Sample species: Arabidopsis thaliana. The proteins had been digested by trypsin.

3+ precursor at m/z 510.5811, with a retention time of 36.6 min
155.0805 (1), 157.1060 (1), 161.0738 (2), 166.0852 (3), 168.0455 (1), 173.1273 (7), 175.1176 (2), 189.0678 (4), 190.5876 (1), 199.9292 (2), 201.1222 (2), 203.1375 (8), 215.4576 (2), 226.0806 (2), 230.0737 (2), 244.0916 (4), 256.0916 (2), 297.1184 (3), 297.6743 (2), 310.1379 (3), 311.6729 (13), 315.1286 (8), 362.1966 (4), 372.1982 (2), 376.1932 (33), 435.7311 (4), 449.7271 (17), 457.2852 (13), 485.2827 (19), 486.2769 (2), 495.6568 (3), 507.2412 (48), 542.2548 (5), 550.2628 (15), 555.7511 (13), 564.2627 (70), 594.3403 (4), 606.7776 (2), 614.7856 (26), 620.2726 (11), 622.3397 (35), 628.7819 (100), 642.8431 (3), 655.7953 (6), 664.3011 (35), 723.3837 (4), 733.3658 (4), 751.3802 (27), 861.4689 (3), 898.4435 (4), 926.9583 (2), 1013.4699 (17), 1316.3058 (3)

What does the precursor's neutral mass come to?
1528.721 Da. Working: subtract the proton mass 1.00728 from the m/z, then multiply by 3.

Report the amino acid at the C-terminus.
It is alanine (A).

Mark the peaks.
y2 (203.14) | b3 (372.20) | b4 (485.28) | b5 (622.34) | b5(2+) (311.67) | b6 (751.38) | b6(2+) (376.19) | b7 (898.44) | b7(2+) (449.73) | b8 (1013.47) | b8(2+) (507.24) | b9(2+) (564.26) | b10(2+) (628.78) | b11(2+) (664.30) | b6-H2O (733.37) | b9-NH3(2+) (555.75) | b10-NH3(2+) (620.27) | b11-NH3(2+) (655.80) | a4 (457.29) | a5 (594.34) | a6 (723.38) | int NE-H2O (226.08) | int DN (230.07) | int NE (244.09) | int NEA-H2O (297.12) | int NEA (315.13)

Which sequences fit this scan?
1) RTNLHEFDNEALA (near certain)